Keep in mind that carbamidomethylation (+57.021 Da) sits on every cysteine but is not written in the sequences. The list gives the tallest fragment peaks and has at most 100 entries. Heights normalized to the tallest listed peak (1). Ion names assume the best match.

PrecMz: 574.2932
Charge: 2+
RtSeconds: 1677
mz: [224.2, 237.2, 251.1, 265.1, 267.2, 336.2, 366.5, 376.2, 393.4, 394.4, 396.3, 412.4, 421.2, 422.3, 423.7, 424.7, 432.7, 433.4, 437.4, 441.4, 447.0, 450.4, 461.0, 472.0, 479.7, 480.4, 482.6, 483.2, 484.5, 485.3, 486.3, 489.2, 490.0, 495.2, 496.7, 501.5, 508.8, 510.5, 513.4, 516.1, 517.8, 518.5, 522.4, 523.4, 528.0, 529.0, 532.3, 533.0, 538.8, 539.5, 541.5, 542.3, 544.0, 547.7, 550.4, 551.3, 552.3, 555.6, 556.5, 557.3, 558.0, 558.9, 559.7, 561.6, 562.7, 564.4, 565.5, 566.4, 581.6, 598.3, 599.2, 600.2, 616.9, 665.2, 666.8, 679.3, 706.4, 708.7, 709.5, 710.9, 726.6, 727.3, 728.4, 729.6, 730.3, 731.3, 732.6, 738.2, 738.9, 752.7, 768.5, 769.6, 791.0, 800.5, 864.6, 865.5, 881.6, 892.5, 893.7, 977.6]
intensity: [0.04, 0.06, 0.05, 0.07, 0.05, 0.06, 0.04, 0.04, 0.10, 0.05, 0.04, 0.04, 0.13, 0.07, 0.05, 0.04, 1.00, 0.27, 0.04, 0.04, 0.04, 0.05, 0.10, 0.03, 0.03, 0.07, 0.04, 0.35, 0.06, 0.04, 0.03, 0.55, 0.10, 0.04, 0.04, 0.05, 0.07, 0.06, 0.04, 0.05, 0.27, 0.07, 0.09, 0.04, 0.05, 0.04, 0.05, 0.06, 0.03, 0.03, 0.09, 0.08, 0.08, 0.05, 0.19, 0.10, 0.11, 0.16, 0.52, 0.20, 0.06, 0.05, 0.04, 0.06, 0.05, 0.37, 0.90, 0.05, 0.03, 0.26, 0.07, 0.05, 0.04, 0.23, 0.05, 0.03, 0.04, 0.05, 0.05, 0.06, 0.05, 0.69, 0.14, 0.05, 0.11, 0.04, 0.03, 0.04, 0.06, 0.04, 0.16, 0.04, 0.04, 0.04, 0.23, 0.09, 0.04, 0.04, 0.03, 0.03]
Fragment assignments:
y3+ 396.3
y4+ 483.2
y5+ 598.3
y6+ 727.3
y7+ 864.6
y7++ 432.7
y8++ 489.2
y9++ 517.8
b4+ 421.2
b5+ 550.4
b6+ 665.2
b5-H2O+ 532.3
a4+ 393.4
parent-H2O++ 565.5
y5+ 13C 599.2
y6+ 13C 728.4
y7+ 13C 865.5
Peptide: LGIHEDSTNR(+6) 99%
Molecular formula: C40[13C]6H76N16O18
Calculated monoisotopic mass: 1146.5725 Da
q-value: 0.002
Observed mass: 1146.572 Da
Stretches of unproven order: T8-R10

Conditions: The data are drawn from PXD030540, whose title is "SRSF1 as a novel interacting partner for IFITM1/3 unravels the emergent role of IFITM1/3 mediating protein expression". Species: Homo sapiens. Sample conditions: strain: SiHa; material: cell lysate streptavidin pull-down eluate; time: 24 h after transfection; extract: streptavidin affinity purification; silac mix: SBP-IFITM1 pull-down vs SBP-empty vector pull-down. The proteins underwent trypsin digestion. Spectra were acquired by CID fragmentation; the instrument was LTQ Orbitrap Elite. Low-resolution MS/MS; allow 0.5 m/z on fragment masses.